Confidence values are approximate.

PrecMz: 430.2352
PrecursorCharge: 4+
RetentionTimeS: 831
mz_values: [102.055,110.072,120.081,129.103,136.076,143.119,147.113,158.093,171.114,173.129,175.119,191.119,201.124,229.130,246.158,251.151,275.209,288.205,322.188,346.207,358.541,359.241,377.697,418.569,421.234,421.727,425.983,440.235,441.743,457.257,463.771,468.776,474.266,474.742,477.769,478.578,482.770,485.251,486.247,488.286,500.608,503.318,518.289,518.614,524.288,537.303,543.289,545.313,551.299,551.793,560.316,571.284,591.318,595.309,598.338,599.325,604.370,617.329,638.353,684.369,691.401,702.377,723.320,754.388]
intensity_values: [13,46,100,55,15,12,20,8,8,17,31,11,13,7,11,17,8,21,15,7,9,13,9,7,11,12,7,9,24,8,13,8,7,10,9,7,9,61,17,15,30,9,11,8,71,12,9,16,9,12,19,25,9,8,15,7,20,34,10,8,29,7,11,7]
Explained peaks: 120.081 (Imm-F) | 524.288 (y13^3) | 110.072 (Imm-H) | 617.329 (y5) | 175.119 (y1) | 500.608 (y12^3) | 251.151 (internal LH) | 488.286 (y4) | 322.188 (b8^3) | 136.076 (Imm-Y) | 359.241 (y3) | 102.055 (Imm-E) | 246.158 (y2) | 191.119 (a2) | 377.697 (y6^2) | 551.299 (b9^2) | 482.770 (b8^2) | 158.093 (y1-NH3) | 754.388 (y6) | 474.266 (b8-NH3^2) | 229.130 (y2-NH3) | 425.983 (precursor-NH3^4)
Candidates, best first:
* FAKRYANLHEEIAR	0.99
Molecular formula: C77H120N24O21; Calculated mass: 1716.9060 Da; Cleavages seen: 8 of 13; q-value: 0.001; Observed mass: 1716.912 Da; Residues the ladder does not order: K3-L8

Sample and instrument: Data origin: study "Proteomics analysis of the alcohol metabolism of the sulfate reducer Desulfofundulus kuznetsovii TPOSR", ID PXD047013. Sample species: Desulfofundulus sp. TPOSR. Sample conditions: strain: TPOSR (DSM 110707); genome: GCF_011393055.1; material: cells; treatment: lactate (20 mM) as electron donor; time: mid-exponential phase. Proteins were cut into peptides with trypsin. Data were collected with HCD fragmentation on Orbitrap Exploris 480.